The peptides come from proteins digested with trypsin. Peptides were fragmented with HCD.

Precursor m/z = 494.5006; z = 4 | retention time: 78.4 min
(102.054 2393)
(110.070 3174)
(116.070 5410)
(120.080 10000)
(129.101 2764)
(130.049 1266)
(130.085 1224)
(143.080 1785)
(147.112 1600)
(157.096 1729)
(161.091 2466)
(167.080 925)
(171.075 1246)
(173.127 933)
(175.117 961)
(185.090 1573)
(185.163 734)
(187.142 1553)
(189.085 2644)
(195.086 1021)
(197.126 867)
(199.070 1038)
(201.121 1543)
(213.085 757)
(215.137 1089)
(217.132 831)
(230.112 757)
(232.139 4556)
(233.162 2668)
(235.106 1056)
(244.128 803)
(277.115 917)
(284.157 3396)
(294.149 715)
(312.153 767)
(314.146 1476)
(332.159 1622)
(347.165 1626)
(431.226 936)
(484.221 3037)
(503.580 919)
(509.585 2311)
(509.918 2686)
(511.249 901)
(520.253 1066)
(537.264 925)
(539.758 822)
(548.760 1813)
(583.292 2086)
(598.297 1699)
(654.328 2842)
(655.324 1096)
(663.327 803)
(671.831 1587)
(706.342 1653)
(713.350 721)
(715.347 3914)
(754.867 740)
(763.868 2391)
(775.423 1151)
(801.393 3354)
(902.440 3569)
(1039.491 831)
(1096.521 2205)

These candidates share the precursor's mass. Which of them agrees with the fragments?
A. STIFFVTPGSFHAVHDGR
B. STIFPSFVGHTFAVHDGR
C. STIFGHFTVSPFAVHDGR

Answer: B
The matched b and y ions number 9 for A, 19 for B and 10 for C.

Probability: 0.99
Explained peaks: 110.070 -> H immonium; 120.080 -> F immonium; 129.101 -> internal VG-CO; 157.096 -> internal VG; 161.091 -> a2; 167.080 -> internal PS-H2O; 171.075 -> b2-H2O; 175.117 -> y1; 185.090 -> internal PS; 187.142 -> internal TI-CO; 189.085 -> b2; 195.086 -> internal GH; 197.126 -> internal TI-H2O; 215.137 -> internal TI; 232.139 -> y2; 235.106 -> internal SF; 284.157 -> b3-H2O; 314.146 -> internal FPS-H2O; 332.159 -> internal FPS; 347.165 -> y3; 431.226 -> b4-H2O; 484.221 -> y4; 509.585 -> y14^3; 509.918 -> y14^3 iso1; 511.249 -> y9-H2O^2; 520.253 -> y9^2; 537.264 -> b10^2; 539.758 -> y10-H2O^2; 548.760 -> y10^2; 583.292 -> y5; 598.297 -> y11^2; 654.328 -> y6; 671.831 -> y12^2; 706.342 -> y13-H2O^2; 715.347 -> y13^2; 754.867 -> y14-H2O^2; 763.868 -> y14^2; 801.393 -> y7; 902.440 -> y8; 1039.491 -> y9; 1096.521 -> y10